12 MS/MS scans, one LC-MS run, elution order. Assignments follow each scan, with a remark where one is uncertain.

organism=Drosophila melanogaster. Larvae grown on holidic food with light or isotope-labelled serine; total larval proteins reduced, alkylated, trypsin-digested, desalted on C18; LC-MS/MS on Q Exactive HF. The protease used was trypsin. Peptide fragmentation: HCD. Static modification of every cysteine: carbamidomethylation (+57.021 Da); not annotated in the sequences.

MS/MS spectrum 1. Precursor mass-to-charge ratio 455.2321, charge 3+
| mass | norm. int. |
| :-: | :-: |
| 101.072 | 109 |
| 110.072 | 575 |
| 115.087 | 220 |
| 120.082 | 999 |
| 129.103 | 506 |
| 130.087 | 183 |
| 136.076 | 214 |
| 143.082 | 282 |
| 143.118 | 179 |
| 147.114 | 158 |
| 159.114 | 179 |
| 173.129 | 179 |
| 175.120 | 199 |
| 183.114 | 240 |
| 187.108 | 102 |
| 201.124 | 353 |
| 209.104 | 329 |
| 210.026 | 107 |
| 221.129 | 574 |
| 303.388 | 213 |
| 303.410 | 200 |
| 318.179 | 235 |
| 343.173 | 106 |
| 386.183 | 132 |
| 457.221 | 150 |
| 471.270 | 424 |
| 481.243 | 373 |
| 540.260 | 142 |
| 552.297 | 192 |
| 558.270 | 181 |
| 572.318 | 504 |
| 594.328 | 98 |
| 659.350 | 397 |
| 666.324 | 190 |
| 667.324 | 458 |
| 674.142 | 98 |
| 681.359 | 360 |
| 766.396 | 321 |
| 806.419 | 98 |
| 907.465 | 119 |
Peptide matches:
1) TFHATFSTAD(-h2o)RK, 85%
2) something unlisted, 15%
Monoisotopic mass: 1362.6680 Da | Intensity explained: 55% | Bonds covered: 7 of 11 | Order not shown by the fragments: T1-H3, A9-R11
Fragment annotation:
147.114,y_1
471.270,y_4
572.318,y_5
659.350,y_6
806.419,y_7
907.465,y_8
386.183,b_3
457.221,b_4
558.270,b_5
129.103,y_1-H2O
130.087,y_1-NH3
481.243,y_9-NH3++
540.260,b_5-H2O
221.129,a_2
209.104,int. HA
110.072,immonium H
120.082,immonium F

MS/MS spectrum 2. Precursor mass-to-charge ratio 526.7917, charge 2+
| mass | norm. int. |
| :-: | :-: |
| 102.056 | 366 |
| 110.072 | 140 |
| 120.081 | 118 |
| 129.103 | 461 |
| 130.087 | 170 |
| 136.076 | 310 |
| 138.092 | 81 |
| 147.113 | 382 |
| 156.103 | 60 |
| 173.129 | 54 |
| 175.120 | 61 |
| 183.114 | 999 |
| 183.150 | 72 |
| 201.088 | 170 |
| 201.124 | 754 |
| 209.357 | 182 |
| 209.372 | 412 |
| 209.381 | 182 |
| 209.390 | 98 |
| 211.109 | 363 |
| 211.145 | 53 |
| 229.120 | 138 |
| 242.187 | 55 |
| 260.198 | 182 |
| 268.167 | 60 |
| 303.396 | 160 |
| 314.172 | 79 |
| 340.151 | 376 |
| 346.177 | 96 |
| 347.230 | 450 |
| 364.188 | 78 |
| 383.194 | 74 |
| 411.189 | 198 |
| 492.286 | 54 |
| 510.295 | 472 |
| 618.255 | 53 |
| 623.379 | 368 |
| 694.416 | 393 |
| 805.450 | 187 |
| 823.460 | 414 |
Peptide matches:
1) EVEALYSLK with an M+1 precursor, 99%
Monoisotopic mass: 1050.5597 Da | Intensity explained: 70% | Bonds covered: 7 of 8 | Order not shown by the fragments: E1-V2
Fragment annotation:
147.113,y_1
260.198,y_2
347.230,y_3
510.295,y_4
623.379,y_5
694.416,y_6
823.460,y_7
229.120,b_2
129.103,y_1-H2O
130.087,y_1-NH3
242.187,y_2-H2O
492.286,y_4-H2O
805.450,y_7-H2O
211.109,b_2-H2O
340.151,b_3-H2O
411.189,b_4-H2O
102.056,a_1
201.124,a_2
201.088,int. EA
314.172,int. EAL
346.177,int. LYS-H2O
364.188,int. LYS
136.076,immonium Y

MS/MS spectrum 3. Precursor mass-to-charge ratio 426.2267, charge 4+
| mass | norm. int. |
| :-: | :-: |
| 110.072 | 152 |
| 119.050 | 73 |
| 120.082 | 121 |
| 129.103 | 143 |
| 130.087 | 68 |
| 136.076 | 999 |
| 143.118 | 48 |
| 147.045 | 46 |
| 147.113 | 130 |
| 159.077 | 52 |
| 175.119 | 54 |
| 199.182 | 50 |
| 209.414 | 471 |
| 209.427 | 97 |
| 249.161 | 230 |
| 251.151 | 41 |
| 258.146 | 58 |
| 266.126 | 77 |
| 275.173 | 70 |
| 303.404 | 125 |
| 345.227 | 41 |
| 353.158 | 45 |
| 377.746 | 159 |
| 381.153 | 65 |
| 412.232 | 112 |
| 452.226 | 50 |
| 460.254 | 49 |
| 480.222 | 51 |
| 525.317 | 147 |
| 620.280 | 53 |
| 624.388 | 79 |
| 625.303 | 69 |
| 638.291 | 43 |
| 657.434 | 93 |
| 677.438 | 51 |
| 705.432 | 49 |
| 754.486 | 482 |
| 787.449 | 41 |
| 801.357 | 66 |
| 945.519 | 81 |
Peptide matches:
1) YLDAGHVSAYVLHQK with an M+1 precursor, 99%
Monoisotopic mass: 1699.8682 Da | Intensity explained: 52% | Bonds covered: 7 of 14 | Order not shown by the fragments: Y1-V7, S8-A9
Fragment annotation:
147.113,y_1
275.173,y_2
412.232,y_3
525.317,y_4
624.388,y_5
787.449,y_6
945.519,y_8
129.103,y_1-H2O
130.087,y_1-NH3
258.146,y_2-NH3
249.161,a_2
159.077,int. SA
251.151,int. LH
266.126,int. HQ
381.153,int. DAGH
110.072,immonium H
136.076,immonium Y

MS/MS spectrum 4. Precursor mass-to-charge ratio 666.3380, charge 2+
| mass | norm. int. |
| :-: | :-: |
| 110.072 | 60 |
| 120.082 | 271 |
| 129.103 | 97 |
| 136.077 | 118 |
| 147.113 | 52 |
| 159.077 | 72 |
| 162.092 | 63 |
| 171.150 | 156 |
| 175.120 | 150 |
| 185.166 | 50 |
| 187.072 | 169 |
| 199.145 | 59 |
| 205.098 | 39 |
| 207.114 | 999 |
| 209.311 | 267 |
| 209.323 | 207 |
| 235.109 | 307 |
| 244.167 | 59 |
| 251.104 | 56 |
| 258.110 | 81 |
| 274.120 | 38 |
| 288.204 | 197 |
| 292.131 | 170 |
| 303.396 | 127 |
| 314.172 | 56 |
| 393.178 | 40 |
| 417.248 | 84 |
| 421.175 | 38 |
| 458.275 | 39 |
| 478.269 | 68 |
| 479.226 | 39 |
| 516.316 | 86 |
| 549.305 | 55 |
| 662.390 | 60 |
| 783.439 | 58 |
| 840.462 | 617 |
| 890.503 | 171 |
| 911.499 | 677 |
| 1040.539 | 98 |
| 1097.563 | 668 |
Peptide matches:
1) SFGEAGD(-h2o)GLVELR, 85%
2) something unlisted, 15%
Monoisotopic mass: 1330.6517 Da | Intensity explained: 72% | Bonds covered: 9 of 12 | Order not shown by the fragments: S1-F2, D7-L9
Fragment annotation:
175.120,y_1
288.204,y_2
417.248,y_3
516.316,y_4
783.439,y_7
840.462,y_8
911.499,y_9
1040.539,y_10
1097.563,y_11
235.109,b_2
292.131,b_3
421.175,b_4
274.120,b_3-H2O
207.114,a_2
393.178,a_4
159.077,int. GE-CO
187.072,int. GE
205.098,int. FG
258.110,int. GEA
120.082,immonium F

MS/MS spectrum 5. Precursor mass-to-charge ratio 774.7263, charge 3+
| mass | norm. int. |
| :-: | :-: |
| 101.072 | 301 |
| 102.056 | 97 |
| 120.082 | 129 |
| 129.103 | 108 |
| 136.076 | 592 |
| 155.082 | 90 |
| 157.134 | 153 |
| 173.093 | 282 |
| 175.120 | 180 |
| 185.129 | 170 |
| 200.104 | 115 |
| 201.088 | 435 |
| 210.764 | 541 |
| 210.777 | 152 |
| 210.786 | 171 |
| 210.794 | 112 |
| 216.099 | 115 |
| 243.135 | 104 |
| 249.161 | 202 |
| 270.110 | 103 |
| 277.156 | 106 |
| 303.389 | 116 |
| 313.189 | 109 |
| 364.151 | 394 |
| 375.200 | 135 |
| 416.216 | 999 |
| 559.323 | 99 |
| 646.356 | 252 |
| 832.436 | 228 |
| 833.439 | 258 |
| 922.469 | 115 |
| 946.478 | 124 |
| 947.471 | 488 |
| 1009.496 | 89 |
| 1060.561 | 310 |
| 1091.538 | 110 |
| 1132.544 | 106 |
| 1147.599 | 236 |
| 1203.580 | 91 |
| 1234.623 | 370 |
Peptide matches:
1) AEYILEEVGIACNKNTVPGDK with an M+2 precursor, 90%
Monoisotopic mass: 2319.1417 Da | Intensity explained: 43% | Bonds covered: 7 of 20 | Order not shown by the fragments: A1-E2, L5-V8, G9-I10, C12-V17, P18-K21
Fragment annotation:
416.216,y_4
1132.544,y_10
1203.580,y_11
922.469,y_17++
201.088,b_2
364.151,b_3
947.471,b_8
129.103,y_1-H2O
173.093,a_2
270.110,int. PGD
102.056,immonium E
136.076,immonium Y

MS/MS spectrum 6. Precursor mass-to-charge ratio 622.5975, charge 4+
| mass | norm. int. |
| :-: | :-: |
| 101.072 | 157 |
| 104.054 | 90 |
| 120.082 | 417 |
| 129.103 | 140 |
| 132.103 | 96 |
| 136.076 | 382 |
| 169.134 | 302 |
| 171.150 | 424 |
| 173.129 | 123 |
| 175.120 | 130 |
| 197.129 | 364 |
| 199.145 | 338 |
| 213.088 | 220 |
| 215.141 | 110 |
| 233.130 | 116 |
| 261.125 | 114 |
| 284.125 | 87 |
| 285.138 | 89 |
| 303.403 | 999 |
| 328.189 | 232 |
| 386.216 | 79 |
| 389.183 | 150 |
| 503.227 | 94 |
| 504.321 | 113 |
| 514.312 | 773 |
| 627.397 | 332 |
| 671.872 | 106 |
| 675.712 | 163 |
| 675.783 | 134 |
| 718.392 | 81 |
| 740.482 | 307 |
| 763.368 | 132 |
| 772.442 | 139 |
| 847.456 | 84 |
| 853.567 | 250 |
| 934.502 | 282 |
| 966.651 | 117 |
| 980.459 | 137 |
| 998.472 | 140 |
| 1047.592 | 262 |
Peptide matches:
1) VVELPYQNPDFSMLLLLPNRK with an M+1 precursor, 90%
Monoisotopic mass: 2485.3403 Da | Intensity explained: 54% | Bonds covered: 8 of 20 | Order not shown by the fragments: L4-N8, P9-M13, P18-K21
Fragment annotation:
514.312,y_4
627.397,y_5
740.482,y_6
853.567,y_7
966.651,y_8
772.442,y_13++
199.145,b_2
328.189,b_3
129.103,y_1-H2O
171.150,a_2
213.088,int. PD
233.130,int. PY-CO
261.125,int. PY
389.183,int. PYQ
503.227,int. PYQN
101.072,immonium Q
104.054,immonium M
120.082,immonium F
136.076,immonium Y

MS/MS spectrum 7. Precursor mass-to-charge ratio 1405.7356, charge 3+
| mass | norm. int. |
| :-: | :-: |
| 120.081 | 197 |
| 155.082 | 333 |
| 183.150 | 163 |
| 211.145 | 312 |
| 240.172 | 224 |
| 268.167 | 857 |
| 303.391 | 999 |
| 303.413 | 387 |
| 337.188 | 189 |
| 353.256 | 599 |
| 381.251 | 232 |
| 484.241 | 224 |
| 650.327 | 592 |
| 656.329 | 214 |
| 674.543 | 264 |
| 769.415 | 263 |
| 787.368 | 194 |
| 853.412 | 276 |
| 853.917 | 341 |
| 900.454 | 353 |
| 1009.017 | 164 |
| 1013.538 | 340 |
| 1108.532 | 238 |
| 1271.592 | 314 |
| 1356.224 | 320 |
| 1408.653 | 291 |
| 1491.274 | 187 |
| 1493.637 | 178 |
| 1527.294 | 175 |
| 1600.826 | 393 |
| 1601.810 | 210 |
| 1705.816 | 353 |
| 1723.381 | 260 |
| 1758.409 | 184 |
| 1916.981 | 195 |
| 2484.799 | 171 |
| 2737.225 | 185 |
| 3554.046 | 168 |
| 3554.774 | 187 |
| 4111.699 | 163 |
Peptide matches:
1) LPGISETAMIFAGVDVTREPIPVLPTVHYNMGGVPTNYR with an M+3 precursor, 90%
Monoisotopic mass: 4211.1548 Da | Intensity explained: 58% | Bonds covered: 12 of 38 | Order not shown by the fragments: L1-P2, S5-A8, F11-A12, G13-L24, P25-V27, N30-V34, P35-R39
Fragment annotation:
650.327,y_5
1108.532,y_10
1271.592,y_11
1408.653,y_12
1705.816,y_15
853.412,y_15++
1491.274,y_27++
211.145,b_2
268.167,b_3
381.251,b_4
769.415,b_8
900.454,b_9
1013.538,b_10
1723.381,b_33-H2O++
183.150,a_2
240.172,a_3
353.256,a_4
155.082,int. PG
484.241,int. PGISE
120.081,immonium F
853.917,y_15++ M+1

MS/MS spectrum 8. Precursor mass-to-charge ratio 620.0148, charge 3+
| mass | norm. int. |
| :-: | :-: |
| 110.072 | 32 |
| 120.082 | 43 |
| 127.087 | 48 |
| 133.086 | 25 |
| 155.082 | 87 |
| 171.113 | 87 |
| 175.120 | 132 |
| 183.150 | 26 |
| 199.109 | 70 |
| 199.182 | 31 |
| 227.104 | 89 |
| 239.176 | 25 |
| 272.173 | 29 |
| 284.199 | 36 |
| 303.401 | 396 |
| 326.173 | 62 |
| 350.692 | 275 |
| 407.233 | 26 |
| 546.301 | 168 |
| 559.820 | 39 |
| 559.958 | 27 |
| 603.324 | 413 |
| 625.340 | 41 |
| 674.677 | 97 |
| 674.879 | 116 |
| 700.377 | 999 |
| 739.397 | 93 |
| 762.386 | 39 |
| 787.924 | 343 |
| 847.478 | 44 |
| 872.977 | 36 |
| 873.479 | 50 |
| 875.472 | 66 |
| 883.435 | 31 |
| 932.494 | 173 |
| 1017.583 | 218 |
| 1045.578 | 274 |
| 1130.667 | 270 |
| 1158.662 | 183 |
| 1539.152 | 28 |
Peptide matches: no confident match

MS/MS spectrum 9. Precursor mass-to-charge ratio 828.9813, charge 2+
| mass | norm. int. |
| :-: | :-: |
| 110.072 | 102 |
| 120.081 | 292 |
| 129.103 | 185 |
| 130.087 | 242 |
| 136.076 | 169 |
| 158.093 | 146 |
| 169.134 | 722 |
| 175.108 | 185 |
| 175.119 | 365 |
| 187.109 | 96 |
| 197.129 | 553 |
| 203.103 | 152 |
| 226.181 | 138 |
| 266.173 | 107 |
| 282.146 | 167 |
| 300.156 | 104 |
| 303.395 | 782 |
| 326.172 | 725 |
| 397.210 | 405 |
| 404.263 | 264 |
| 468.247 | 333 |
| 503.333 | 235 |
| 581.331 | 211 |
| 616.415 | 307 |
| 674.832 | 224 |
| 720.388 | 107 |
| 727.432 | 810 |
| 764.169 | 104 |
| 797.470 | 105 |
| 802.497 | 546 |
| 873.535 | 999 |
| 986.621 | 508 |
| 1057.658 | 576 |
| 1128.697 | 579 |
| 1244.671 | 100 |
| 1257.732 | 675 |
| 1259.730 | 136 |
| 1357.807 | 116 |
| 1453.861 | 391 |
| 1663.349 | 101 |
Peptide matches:
1) TTPVEAALAWLVTKR with an M+1 precursor, 99%
Monoisotopic mass: 1654.9406 Da | Intensity explained: 76% | Bonds covered: 12 of 14 | Order not shown by the fragments: T13-K14
Fragment annotation:
175.119,y_1
404.263,y_3
503.333,y_4
616.415,y_5
802.497,y_6
873.535,y_7
986.621,y_8
1057.658,y_9
1128.697,y_10
1257.732,y_11
1453.861,y_13
727.432,y_13++
203.103,b_2
300.156,b_3
158.093,y_1-NH3
282.146,b_3-H2O
175.108,a_2
169.134,int. PV-CO
197.129,int. PV
326.172,int. PVE
397.210,int. PVEA
468.247,int. PVEAA
581.331,int. PVEAAL

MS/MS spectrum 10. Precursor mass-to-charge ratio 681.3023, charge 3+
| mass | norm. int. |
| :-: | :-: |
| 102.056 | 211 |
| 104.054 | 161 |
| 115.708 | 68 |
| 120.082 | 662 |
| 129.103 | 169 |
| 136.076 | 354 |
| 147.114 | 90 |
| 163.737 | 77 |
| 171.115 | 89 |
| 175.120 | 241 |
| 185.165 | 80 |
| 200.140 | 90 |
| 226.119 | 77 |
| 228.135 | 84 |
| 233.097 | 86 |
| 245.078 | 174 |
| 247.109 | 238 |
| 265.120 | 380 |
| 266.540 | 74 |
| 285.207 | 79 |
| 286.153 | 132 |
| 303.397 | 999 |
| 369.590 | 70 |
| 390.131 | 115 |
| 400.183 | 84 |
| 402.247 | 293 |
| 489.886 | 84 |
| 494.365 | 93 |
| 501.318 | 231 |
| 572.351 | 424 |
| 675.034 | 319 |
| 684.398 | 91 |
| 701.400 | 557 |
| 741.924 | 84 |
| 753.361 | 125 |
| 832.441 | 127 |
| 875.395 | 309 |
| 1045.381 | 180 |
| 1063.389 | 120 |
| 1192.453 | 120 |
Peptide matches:
1) EYDEFIDEFMEAVVQR with a sodium ion in place of a proton (+21.982 Da); the site is not settled, 90%
Fragment annotation:
175.120,y_1
402.247,y_3
501.318,y_4
572.351,y_5
701.400,y_6
832.441,y_7
753.361,y_12++
875.395,y_14++
1063.389,b_8
286.153,y_2-NH3
390.131,b_3-H2O
1045.381,b_8-H2O
1192.453,b_9-H2O
102.056,a_1
265.120,a_2
171.115,int. AV
200.140,int. VQ-CO
228.135,int. VQ
245.078,int. DE
104.054,immonium M
120.082,immonium F
136.076,immonium Y

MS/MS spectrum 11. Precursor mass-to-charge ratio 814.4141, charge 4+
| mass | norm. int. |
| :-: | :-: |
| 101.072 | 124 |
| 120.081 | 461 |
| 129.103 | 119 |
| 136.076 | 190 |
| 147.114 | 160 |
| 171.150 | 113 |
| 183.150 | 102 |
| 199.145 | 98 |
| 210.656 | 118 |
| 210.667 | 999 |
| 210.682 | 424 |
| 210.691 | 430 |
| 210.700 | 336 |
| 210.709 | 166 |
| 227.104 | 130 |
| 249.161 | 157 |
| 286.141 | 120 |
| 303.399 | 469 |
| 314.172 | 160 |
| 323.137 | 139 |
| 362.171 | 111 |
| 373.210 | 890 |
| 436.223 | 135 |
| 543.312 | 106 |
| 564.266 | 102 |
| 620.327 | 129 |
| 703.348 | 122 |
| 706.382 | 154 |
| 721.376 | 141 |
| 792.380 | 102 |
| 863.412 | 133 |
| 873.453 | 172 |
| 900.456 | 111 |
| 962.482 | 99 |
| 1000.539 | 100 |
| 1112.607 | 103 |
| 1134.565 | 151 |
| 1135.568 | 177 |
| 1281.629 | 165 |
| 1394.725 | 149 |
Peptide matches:
1) IYESAIDAVADVQDGAQILFGGFGICGIPEK with an M+1 precursor, 90%
Monoisotopic mass: 3252.6013 Da | Intensity explained: 44% | Bonds covered: 12 of 30 | Order not shown by the fragments: I1-A5, I6-D7, A10-I18, G21-F23, G24-I25, G27-I28, P29-E30
Fragment annotation:
147.114,y_1
373.210,y_3
543.312,y_5
703.348,y_6
873.453,y_8
1134.565,y_11
1281.629,y_12
1394.725,y_13
564.266,b_5
792.380,b_7
863.412,b_8
962.482,b_9
129.103,y_1-H2O
249.161,a_2
286.141,int. DAV
101.072,immonium Q
120.081,immonium F
136.076,immonium Y
1135.568,y_11 M+1

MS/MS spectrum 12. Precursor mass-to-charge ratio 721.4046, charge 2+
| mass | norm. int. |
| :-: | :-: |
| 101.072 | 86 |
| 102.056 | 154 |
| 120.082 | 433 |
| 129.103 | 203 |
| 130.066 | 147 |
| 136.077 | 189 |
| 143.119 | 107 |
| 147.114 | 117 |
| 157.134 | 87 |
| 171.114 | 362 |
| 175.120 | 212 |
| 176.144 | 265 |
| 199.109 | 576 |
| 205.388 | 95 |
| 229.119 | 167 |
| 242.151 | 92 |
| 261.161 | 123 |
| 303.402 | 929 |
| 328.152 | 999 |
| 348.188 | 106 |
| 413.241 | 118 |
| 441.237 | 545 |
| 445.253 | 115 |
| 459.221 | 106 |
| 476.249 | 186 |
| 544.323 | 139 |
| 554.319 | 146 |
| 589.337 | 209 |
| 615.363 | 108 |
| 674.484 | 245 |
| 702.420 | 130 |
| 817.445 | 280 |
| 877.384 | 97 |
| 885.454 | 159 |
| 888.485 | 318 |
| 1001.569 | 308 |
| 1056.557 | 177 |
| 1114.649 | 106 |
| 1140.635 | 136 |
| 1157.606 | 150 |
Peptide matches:
1) (fo)-AVEILADIIQNSK, 85%
2) something unlisted, 15%
Monoisotopic mass: 1440.7824 Da | Intensity explained: 58% | Bonds covered: 10 of 12 | Order not shown by the fragments: A1-V2, N11-S12
Fragment annotation:
147.114,y_1
348.188,y_3
476.249,y_4
589.337,y_5
702.420,y_6
817.445,y_7
888.485,y_8
1001.569,y_9
1114.649,y_10
199.109,b_2
328.152,b_3
441.237,b_4
554.319,b_5
129.103,y_1-H2O
459.221,y_4-NH3
171.114,a_2
413.241,a_4
229.119,int. VE
242.151,int. IQ
101.072,immonium Q
102.056,immonium E